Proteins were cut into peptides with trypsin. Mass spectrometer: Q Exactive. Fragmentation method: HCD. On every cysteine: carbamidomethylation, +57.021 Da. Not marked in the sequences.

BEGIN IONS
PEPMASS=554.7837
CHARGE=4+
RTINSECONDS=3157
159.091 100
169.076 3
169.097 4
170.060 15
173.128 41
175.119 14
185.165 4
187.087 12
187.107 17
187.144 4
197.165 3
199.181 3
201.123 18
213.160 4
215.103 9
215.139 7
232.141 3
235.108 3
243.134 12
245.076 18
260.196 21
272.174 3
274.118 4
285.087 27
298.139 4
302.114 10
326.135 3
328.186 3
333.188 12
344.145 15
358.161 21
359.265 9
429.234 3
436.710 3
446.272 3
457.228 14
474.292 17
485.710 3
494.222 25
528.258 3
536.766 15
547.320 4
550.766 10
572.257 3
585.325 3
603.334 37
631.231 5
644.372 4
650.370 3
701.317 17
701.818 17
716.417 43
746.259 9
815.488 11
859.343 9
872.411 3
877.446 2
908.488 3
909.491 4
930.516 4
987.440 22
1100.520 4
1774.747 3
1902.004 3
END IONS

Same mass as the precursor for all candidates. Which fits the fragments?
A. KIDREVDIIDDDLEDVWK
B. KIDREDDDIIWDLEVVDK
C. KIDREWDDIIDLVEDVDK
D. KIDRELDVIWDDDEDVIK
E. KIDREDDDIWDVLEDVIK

Candidate E. Matching the b and y ions to the spectrum gives 1 for A, 6 for B, 0 for C, 4 for D and 14 for E.

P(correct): 0.99
Explained peaks: 260.196 y2, 359.265 y3, 474.292 y4, 603.334 y5, 716.417 y6, 815.488 y7, 930.516 y8, 872.411 b7, 436.710 b7++, 987.440 b8, 494.222 b8++, 1100.520 b9, 550.766 b9++, 701.317 b11++, 585.325 y5-H2O, 485.710 b8-NH3++, 185.165 int. VL-CO, 187.107 int. DV-CO, 213.160 int. VL, 215.103 int. DV, 215.139 int. LE-CO, 243.134 int. LE, 245.076 int. ED, 274.118 int. WD-CO, 302.114 int. WD, 328.186 int. DVL, 344.145 int. DDI, 358.161 int. LED, 457.228 int. DVLE, 159.091 imm. W, 701.818 b11++ M+1